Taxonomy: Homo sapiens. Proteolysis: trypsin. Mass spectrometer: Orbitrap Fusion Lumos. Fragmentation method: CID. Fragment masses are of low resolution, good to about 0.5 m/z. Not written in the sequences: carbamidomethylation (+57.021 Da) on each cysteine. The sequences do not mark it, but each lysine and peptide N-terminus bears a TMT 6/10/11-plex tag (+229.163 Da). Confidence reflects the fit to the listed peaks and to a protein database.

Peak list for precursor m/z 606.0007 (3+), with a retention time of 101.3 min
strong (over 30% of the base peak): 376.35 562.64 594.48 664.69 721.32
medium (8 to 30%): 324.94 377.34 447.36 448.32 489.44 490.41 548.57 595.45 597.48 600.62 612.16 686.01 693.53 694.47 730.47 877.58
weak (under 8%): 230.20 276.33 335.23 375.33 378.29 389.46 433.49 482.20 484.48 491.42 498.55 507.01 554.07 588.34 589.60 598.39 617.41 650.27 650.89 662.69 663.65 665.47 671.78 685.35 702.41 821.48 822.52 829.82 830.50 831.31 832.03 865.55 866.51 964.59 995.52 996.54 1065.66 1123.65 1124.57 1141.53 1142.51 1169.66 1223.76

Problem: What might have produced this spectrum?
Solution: RFDESMQVFAK (very high, 99%)

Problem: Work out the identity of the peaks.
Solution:
324.94: b3 2+
376.35: y1
377.34: y1 isotope
389.46: b4 2+
447.36: y2
448.32: y2 isotope
489.44: b6-H2O 2+
498.55: b6 2+
562.64: b7 2+
594.48: y3
595.45: y3 isotope
612.16: b8 2+
685.35: b9 2+
693.53: y4
721.32: b10 2+
821.48: y5
822.52: y5 isotope
995.52: b6
1123.65: b7

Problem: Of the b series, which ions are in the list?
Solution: b3, b4, b6, b7, b8, b9 and b10.

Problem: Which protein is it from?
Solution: Vam6/Vps39-like protein (VPS39, Q96JC1), residues 361 to 371.